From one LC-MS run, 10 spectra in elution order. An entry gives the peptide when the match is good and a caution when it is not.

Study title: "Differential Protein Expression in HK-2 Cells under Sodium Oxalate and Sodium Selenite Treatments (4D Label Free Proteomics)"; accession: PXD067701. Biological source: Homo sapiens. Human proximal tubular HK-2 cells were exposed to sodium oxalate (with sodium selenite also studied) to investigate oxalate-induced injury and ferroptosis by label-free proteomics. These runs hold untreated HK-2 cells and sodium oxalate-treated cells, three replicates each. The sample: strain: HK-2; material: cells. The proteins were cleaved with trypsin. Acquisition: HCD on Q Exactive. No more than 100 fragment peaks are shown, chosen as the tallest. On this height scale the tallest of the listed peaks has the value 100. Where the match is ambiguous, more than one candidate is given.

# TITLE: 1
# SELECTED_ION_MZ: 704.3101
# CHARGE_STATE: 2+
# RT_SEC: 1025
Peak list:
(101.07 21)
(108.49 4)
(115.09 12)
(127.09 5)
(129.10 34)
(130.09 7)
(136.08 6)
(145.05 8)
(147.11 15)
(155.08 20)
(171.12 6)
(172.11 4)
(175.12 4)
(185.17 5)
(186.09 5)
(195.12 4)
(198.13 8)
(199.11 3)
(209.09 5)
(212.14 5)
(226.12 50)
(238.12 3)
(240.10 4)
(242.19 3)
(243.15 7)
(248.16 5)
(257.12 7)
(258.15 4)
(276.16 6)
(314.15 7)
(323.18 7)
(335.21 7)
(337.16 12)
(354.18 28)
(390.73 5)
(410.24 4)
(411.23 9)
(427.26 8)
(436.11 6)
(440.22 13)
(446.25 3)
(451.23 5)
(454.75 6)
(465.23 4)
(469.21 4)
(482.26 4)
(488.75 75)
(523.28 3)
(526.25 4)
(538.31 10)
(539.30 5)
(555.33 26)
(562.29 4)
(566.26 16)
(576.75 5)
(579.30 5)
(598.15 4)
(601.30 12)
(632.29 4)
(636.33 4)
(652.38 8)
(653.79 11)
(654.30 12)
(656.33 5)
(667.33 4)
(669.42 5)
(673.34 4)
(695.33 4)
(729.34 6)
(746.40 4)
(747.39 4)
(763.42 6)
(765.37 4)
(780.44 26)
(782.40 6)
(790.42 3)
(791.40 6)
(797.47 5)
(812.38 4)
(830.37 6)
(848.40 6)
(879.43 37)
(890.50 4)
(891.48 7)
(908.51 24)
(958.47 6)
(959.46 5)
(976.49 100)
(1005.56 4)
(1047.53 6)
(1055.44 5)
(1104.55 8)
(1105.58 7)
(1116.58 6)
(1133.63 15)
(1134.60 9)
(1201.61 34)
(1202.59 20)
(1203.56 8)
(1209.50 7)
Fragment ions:
129.10  y1-18
147.11  y1
440.22  b5
653.79  y12^2+
130.09  y1-17
1209.50  y11
276.16  y2
171.12  a2
576.75  y10^2+
1055.44  y9
258.15  y2-18
238.12  b3-18
199.11  b2
First choice: TPGPSEESMTDEK (prob. 0.80)

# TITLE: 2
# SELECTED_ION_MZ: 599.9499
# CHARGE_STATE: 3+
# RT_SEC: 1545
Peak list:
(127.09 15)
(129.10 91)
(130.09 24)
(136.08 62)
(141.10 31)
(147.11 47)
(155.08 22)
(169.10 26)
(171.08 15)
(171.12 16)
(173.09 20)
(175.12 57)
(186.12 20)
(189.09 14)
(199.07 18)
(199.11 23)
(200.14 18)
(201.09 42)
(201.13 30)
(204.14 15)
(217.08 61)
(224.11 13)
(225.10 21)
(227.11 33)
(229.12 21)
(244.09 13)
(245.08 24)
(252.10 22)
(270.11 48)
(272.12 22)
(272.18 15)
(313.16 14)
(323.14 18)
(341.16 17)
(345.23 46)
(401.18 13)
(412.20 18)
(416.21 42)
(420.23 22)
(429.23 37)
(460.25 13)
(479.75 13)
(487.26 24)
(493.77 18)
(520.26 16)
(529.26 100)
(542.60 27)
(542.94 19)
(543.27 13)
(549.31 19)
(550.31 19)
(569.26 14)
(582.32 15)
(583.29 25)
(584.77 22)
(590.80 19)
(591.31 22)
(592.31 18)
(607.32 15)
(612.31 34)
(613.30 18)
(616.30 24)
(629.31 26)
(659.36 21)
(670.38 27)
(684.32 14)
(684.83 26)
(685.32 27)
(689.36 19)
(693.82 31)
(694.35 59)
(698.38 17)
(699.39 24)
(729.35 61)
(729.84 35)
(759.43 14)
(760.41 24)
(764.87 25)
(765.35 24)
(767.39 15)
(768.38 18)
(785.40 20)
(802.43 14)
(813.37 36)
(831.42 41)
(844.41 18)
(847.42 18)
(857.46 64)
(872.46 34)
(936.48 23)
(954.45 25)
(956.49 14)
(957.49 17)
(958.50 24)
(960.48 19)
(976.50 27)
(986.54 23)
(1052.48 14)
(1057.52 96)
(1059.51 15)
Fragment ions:
529.26  y9^2+
1057.52  y9
729.35  y13^2+
694.35  y6
175.12  y1
270.11  b3
345.23  y3
416.21  y7^2+
831.42  y7
813.37  y15^2+
693.82  y12^2+
685.32  y12-17^2+
684.83  y12-18^2+
629.31  y11^2+
764.87  y14^2+
252.10  b3-18
584.77  y10-18^2+
960.48  y8
323.14  b4-18
520.26  y9-18^2+
607.32  y5
569.26  internal PAAEAE
460.25  y4
First choice: DGPAAEAEPEHSFDGLR (prob. 0.99)
Theoretical neutral mass: 1796.7966 Da; Mass error: +17.4 ppm; Bond coverage: 13 of 16

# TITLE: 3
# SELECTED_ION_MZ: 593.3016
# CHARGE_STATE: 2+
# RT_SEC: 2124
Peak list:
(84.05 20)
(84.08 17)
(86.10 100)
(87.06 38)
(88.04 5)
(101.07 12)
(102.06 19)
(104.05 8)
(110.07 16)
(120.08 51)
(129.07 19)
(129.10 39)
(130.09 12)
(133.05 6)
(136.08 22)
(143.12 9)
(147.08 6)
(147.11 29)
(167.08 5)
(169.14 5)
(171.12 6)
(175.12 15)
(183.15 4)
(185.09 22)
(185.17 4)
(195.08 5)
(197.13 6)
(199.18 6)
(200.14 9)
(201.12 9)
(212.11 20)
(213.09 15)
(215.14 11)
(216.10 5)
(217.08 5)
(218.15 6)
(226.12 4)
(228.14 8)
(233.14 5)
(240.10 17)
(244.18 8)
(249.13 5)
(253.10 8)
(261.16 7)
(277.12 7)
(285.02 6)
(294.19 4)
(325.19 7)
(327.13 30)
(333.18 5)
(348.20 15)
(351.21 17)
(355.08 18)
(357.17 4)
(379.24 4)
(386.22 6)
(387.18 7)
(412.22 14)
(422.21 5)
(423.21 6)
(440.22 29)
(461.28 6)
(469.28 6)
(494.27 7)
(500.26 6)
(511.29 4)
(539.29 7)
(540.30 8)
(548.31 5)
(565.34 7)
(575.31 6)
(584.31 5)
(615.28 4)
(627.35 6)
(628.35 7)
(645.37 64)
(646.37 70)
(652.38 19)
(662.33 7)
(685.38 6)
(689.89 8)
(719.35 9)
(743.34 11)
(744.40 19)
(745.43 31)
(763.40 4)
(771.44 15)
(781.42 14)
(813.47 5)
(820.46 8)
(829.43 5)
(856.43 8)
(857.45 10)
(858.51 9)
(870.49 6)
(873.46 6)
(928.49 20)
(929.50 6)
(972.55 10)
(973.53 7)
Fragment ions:
86.10  imm. L/I
120.08  imm. F
129.10  y1-18
147.11  y1
84.05  imm. E-18
928.49  y8
102.06  a1
652.38  y6
240.10  b2-18
84.08  imm. K-17
351.21  y3
781.42  y7
101.07  imm. Q
130.09  y1-17
387.18  b3-18
565.34  y5
548.31  y5-17
294.19  y2
763.40  y7-18
First choice: EQFESTIGFK (prob. 0.95)
Theoretical neutral mass: 1184.5714 Da; Mass error: +14.6 ppm; Bond coverage: 7 of 9

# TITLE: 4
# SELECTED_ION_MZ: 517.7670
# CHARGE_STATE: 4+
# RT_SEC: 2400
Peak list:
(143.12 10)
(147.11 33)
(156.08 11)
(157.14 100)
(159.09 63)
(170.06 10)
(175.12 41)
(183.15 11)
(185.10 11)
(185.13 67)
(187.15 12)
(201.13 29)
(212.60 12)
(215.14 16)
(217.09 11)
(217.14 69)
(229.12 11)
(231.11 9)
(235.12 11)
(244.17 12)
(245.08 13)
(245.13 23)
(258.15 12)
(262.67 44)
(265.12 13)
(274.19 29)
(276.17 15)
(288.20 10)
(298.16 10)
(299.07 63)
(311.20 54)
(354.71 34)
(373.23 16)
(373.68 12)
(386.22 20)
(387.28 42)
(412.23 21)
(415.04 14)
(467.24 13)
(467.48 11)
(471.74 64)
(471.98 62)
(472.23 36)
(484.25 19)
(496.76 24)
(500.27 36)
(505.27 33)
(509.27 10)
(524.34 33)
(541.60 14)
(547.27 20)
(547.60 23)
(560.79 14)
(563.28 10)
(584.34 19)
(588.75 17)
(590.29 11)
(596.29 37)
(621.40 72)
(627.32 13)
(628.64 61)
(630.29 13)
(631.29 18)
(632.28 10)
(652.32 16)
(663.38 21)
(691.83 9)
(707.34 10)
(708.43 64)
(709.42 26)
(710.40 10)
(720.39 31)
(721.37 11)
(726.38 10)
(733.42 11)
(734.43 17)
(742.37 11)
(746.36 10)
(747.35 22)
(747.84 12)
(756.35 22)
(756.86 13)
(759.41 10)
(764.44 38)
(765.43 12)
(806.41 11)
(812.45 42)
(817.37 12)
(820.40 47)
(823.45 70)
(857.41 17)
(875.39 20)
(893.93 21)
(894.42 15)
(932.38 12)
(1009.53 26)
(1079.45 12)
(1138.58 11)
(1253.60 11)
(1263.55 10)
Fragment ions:
157.14  a2
621.40  y5
823.45  y7
217.14  internal PF-28
185.13  b2
708.43  y6
159.09  imm. W
628.64  y15^3+
311.20  y5^2+
820.40  y13^2+
262.67  y4^2+
387.28  y3
175.12  y1
596.29  y14^3+
354.71  y6^2+
505.27  y8^2+
274.19  y2
1009.53  y8
496.76  y8-17^2+
245.13  internal PF
547.60  y13^3+ M+1
747.35  y12-18^2+
756.35  y12^2+
412.23  y7^2+
893.93  y14^2+
547.27  y13^3+
652.32  y16^3+
373.23  internal PFK
276.17  internal FK
560.79  y9-18^2+
245.08  internal ED
627.32  y10^2+
258.15  internal KE
747.84  y12-17^2+
185.10  internal SP
1253.60  y10
1138.58  y9
806.41  y7-17
691.83  y11^2+
First choice: IAPFKEEDEWDSPHIVR (prob. 0.99)
Theoretical neutral mass: 2067.0062 Da; Mass error: +15.8 ppm; Bond coverage: 16 of 16

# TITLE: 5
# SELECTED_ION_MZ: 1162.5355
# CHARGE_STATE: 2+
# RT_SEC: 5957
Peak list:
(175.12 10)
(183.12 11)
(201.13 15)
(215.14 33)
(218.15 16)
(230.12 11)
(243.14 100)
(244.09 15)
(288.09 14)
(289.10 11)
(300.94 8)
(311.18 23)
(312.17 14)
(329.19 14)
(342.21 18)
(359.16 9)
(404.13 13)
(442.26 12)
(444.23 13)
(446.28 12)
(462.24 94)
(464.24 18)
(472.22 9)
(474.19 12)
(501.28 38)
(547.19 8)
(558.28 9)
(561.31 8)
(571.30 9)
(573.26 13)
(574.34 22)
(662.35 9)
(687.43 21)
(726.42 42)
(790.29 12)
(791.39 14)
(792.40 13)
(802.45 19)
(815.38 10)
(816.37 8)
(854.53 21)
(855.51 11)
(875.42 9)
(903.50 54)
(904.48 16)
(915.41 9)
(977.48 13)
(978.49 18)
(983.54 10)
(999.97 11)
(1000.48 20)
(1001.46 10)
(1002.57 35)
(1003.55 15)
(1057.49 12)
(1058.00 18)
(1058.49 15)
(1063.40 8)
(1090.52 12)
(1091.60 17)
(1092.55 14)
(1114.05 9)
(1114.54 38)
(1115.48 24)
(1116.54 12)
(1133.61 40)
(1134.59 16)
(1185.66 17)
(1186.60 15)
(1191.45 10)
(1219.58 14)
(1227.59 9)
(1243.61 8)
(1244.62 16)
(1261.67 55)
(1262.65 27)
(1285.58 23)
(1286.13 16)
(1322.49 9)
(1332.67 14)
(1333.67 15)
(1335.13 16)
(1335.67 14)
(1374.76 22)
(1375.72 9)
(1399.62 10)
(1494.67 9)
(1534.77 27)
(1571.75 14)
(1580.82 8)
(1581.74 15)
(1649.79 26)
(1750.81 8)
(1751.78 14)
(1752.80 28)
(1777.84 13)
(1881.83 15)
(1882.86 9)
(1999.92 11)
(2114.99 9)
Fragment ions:
1261.67  y11
903.50  y8
1133.61  y10
1002.57  y9
1374.76  y12
574.34  y5
687.43  y6
802.45  y7
446.28  y4
175.12  y1
1191.45  b11
1322.49  b12
1063.40  b10
First choice: DNGDVCQDCIQMVTDIQTAVR (prob. 0.90)
Theoretical neutral mass: 2323.0243 Da; Mass error: +13.8 ppm; Bond coverage: 10 of 20

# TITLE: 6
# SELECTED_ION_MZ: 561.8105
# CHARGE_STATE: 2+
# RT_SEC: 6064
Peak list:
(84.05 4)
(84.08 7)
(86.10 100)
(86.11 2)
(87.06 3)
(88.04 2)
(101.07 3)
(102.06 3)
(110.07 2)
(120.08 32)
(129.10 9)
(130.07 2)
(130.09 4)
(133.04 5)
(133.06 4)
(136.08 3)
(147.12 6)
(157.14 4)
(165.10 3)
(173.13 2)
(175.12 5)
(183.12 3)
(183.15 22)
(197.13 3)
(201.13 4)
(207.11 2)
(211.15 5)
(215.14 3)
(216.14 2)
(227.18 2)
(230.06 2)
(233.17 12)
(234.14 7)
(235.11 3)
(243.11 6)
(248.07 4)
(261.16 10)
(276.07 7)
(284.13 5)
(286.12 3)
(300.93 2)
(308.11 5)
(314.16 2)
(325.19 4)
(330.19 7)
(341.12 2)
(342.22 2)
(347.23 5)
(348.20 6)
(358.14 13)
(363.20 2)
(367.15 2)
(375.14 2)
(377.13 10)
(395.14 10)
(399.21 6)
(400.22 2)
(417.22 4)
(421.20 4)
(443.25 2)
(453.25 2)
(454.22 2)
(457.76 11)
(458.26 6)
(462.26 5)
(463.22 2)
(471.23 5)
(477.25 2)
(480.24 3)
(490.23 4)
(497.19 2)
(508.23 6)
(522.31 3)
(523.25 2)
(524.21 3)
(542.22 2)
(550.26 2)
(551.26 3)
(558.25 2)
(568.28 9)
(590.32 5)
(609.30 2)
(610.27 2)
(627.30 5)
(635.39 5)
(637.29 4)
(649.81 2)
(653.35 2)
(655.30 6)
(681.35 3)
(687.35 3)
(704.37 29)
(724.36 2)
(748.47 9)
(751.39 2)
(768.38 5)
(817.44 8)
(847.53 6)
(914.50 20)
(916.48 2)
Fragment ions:
86.10  imm. L/I
120.08  imm. F
748.47  y6
276.07  b2
847.53  y7
635.39  y5
175.12  y1
133.04  imm. C(cam)
248.07  a2
522.31  y4
375.14  b3
88.04  a1
First choice: DC[Carbamidomethyl]VLLFLSR (prob. 0.35)

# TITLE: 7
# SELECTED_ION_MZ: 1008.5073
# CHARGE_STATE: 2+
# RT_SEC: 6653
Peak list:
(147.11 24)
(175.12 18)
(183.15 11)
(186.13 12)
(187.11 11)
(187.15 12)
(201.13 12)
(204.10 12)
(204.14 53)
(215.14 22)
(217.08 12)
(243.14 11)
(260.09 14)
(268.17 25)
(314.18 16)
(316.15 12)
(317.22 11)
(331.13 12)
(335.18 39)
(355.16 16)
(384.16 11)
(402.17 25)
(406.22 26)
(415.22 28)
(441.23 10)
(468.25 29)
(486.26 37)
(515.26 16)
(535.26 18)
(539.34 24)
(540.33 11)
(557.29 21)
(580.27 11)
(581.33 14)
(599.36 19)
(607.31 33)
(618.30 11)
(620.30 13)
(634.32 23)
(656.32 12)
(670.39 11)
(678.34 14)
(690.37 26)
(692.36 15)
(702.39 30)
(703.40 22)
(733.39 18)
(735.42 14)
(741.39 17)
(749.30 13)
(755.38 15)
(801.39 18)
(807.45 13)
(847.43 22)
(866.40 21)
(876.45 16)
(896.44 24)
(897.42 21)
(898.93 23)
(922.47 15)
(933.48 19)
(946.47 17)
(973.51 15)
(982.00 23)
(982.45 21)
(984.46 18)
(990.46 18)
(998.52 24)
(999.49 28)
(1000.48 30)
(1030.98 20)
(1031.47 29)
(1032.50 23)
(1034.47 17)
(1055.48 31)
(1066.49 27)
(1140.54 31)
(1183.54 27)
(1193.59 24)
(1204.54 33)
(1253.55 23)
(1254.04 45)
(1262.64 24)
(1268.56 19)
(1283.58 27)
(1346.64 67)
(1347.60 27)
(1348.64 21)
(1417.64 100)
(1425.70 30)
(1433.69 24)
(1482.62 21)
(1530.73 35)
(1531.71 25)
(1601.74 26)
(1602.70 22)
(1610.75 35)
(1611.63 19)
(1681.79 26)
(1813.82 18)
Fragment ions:
204.14  y2
1140.54  b10
1425.70  y13
415.22  y4-17
999.49  precursor-18^2+
1066.49  b9-17
1681.79  b15-18
147.11  y1
1262.64  y12
933.48  y9
876.45  y8
316.15  b3
217.08  b2
317.22  y3
First choice: TDVQFYTEVGEITTDLGK (prob. 0.65)

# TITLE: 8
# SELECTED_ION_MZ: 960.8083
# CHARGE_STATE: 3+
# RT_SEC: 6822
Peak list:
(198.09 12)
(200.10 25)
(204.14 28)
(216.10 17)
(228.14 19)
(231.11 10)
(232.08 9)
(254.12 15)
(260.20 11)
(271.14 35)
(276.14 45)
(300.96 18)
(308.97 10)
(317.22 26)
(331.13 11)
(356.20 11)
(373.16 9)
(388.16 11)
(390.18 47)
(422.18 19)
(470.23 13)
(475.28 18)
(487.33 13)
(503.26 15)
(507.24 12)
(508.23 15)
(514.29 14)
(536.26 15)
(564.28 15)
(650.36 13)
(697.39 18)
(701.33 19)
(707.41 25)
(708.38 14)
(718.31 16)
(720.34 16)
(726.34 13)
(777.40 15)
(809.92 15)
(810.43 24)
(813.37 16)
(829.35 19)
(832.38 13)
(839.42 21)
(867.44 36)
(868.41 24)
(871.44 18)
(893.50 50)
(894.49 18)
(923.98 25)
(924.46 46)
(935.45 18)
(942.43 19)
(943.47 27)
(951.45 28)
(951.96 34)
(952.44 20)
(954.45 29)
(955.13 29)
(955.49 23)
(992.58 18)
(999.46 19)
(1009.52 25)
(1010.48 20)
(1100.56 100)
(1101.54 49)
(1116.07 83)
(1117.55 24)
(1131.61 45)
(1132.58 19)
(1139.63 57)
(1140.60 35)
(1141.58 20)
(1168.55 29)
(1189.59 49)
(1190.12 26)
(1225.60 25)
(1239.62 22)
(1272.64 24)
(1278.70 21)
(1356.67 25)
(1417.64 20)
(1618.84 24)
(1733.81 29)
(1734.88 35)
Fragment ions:
1139.63  y10
893.50  y8
867.44  y16^2+
271.14  b3
954.45  precursor-18^3+
204.14  y2
317.22  y3
923.98  y17^2+
200.10  b2
707.41  y7
810.43  y15^2+ M+1
1618.84  y15
1117.55  y21^2+
216.10  internal GGT
809.92  y15^2+
254.12  b3-17
708.38  y13-17^2+
487.33  y5
198.09  internal GGT-18
First choice: QAAC[Carbamidomethyl]GGTGC[Carbamidomethyl]AVLN[Deamidated]GEGHVFVWGYGILGK selected as M+1 (prob. 0.90)
Theoretical neutral mass: 2878.3531 Da; Bond coverage: 12 of 27

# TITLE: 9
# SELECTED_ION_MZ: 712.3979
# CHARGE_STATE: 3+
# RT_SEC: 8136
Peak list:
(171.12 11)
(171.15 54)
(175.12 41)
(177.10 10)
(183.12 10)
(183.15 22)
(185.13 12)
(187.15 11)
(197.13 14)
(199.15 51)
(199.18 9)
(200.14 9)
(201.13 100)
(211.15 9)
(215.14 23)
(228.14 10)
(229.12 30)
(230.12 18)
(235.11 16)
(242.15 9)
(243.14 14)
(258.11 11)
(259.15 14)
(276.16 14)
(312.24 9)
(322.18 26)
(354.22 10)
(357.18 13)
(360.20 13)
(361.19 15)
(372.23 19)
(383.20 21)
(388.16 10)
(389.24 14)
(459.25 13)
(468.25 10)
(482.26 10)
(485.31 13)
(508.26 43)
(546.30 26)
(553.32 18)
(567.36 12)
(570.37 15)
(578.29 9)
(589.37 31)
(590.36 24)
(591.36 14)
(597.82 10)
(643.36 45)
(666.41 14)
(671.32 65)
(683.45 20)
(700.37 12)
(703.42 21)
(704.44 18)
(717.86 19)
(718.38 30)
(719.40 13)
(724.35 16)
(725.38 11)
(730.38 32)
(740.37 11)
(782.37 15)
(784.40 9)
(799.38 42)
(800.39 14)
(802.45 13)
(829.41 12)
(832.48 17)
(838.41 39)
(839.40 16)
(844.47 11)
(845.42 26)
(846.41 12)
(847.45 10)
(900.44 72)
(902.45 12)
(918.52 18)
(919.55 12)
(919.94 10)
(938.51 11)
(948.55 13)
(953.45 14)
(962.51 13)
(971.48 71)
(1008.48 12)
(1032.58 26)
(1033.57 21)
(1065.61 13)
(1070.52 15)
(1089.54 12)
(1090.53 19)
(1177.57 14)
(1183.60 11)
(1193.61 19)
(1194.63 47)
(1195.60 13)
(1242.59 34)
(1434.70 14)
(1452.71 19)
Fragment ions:
900.44  y7
971.48  y8
671.32  y5
171.15  a2
199.15  b2
508.26  y4
799.38  y6
175.12  y1
1242.59  y11
383.20  internal PIGD
683.45  b6
372.23  internal LSK[Carbamyl]
1452.71  y13
717.86  y13-18^2+
361.19  y3
1070.52  y9
570.37  b5
782.37  y6-17
666.41  b6-17
1434.70  y13-18
953.45  y8-18
485.31  internal LSK[Carbamyl]L
1065.61  b10
312.24  b3
First choice: VVLSK[Carbamyl]LPIGDVATQYFADR (prob. 0.85)
Theoretical neutral mass: 2134.1423 Da; Mass error: +13.9 ppm; Bond coverage: 13 of 18

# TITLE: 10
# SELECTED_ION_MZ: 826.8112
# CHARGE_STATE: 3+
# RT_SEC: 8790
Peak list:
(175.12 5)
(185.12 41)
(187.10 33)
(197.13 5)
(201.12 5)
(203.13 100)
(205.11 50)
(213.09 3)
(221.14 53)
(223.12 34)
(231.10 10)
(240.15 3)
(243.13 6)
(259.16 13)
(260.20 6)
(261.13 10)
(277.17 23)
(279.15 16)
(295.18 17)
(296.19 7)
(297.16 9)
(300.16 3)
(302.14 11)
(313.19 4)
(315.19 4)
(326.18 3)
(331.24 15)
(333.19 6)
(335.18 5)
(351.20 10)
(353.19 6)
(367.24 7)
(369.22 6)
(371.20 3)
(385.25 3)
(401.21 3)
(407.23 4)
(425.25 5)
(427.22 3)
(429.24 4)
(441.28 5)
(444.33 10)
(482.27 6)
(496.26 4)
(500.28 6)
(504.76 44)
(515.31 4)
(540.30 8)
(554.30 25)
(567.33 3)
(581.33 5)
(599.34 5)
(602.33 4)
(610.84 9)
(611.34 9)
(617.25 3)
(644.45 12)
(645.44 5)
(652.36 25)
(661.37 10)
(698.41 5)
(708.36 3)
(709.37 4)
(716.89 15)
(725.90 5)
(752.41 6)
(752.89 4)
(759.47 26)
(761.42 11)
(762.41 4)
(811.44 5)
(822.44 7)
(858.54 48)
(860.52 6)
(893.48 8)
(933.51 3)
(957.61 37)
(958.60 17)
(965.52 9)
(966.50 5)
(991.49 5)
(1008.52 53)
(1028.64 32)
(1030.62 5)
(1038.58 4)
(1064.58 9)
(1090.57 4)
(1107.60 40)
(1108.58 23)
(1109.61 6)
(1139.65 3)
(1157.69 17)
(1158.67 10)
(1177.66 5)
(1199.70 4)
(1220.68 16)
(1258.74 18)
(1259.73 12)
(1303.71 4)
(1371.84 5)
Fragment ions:
1008.52  b9
858.54  y8
504.76  b9^2+
1107.60  b10
957.61  y9
1028.64  y10
759.47  y7
652.36  b12-18^2+
554.30  b10^2+
1258.74  y12
1157.69  y11
1220.68  b11
716.89  b13-18^2+
331.24  y3
644.45  y6
761.42  b14^2+
302.14  internal TEA
444.33  y4
231.10  internal TE
661.37  b12^2+
610.84  b11^2+
893.48  b8
260.20  y2
752.41  b14-18^2+
725.90  b13^2+
1371.84  y13
991.49  b9-17
709.37  b6
1303.71  b12-18
602.33  b11-17^2+
1090.57  b10-17
429.24  internal DVLT
752.89  b14-17^2+
213.09  internal TE-18
401.21  internal TEAV
385.25  internal SILA
300.16  internal LAD
First choice: TK[Carbamyl]VHAELADVLTEAVVDSILAIK (prob. 0.80)